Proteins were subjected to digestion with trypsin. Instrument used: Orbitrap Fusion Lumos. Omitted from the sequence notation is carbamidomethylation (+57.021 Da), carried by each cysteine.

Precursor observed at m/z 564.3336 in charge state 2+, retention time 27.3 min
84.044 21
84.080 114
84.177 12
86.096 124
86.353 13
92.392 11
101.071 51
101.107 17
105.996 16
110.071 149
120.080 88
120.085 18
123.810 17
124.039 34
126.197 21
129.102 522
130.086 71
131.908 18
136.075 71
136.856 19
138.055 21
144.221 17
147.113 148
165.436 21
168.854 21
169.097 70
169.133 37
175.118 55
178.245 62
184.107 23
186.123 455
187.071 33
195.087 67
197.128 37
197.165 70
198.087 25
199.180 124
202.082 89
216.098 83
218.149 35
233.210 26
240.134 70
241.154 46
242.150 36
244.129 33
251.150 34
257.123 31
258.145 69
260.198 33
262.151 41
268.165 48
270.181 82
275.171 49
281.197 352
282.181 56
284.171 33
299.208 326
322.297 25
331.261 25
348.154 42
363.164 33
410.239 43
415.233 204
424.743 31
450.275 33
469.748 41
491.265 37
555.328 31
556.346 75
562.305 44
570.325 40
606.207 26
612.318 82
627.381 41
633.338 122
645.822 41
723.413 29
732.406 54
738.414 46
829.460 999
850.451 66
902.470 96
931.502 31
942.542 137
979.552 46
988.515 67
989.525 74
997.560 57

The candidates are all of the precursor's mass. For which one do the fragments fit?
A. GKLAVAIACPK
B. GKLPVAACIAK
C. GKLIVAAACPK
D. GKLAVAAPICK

B, which is GKLPVAACIAK. Matched fragment ions of the b and y series: 6 for A, 11 for B, 6 for C and 6 for D.

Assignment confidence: 0.99
Matched peaks: 829.46 y8, 129.10 y1-H2O, 186.12 b2, 281.20 b3-H2O, 299.21 b3, 415.23 y8++, 147.11 y1, 942.54 y9, 86.10 imm(L/I), 633.34 y6, 84.08 imm(K-NH3), 612.32 internal PVAACI, 130.09 y1-NH3, 169.10 b2-NH3, 282.18 b3-NH3, 732.41 y7, 275.17 b6-NH3++, 268.17 internal PVA, 562.31 y5, 491.27 y4, 197.13 internal PV, 169.13 internal PV-CO, 242.15 internal VAA, 218.15 y2, 555.33 parent-H2O++, 101.11 imm(K)